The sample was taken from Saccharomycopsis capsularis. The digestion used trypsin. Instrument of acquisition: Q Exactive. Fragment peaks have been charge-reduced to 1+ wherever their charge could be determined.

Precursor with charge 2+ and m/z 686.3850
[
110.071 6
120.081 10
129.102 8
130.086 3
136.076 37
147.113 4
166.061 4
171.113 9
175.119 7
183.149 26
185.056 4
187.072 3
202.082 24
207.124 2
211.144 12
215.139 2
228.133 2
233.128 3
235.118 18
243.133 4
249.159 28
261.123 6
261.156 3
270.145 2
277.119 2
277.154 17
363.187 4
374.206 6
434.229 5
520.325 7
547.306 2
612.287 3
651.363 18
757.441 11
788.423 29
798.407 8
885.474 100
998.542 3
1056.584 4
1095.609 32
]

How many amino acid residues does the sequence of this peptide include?
Residues: 11.

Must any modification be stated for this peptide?
None.

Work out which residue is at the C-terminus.
R = arginine.

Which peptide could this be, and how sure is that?
IYPLPHMFVVR
P(correct): 99%

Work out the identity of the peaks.
175.119 → y1
520.325 → y4
651.363 → y5
788.423 → y6
885.474 → y7
1095.609 → y9
277.154 → b2
374.206 → b3
249.159 → a2
183.149 → internal PL-CO
207.124 → internal PH-CO
211.144 → internal PL
233.128 → internal YP-CO
235.118 → internal PH
261.123 → internal YP
110.071 → Imm-H
120.081 → Imm-F
136.076 → Imm-Y